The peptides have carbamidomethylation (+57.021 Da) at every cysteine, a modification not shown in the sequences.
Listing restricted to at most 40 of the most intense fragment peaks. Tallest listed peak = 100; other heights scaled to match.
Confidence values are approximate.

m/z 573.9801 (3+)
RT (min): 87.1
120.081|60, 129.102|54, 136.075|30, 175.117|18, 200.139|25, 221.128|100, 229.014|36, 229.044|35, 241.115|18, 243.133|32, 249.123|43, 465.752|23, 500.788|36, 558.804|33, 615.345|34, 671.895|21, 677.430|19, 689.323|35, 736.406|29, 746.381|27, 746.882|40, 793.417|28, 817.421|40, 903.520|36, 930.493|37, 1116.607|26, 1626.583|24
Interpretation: TFELISVIKEEAANR 99%
Modified residues: none; Monoisotopic mass: 1718.9203 Da; Precursor error: -1.1 ppm; Bond coverage: 8 of 14; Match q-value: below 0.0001; From protein: Receptor-type tyrosine-protein phosphatase zeta (PTPRZ1, P23471); Location: 2201-2215; Protein's organism: Homo sapiens; Stretches of unproven order: T1-F2, S6-V7, E10-N14
Explained peaks:
120.081|60 F immonium, 129.102|54 none, 136.075|30 none, 175.117|18 y1, 200.139|25 none, 221.128|100 a2, 229.014|36 none, 229.044|35 none, 241.115|18 none, 243.133|32 EL internal, 249.123|43 b2, 465.752|23 y8^2, 500.788|36 none, 558.804|33 y10^2, 615.345|34 y11^2, 671.895|21 y12^2, 677.430|19 none, 689.323|35 y6, 736.406|29 y13^2, 746.381|27 none, 746.882|40 none, 793.417|28 none, 817.421|40 y7, 903.520|36 b8, 930.493|37 y8, 1116.607|26 y10, 1626.583|24 none

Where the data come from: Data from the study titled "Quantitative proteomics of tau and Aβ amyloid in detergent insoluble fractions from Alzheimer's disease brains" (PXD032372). Taxonomy: Homo sapiens. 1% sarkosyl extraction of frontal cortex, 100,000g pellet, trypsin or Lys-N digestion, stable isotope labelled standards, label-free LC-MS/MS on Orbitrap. The sample: material: frontal cortex; clinical group: Alzheimer's disease. The protease here was trypsin. Spectra from Orbitrap Eclipse, fragmentation method HCD.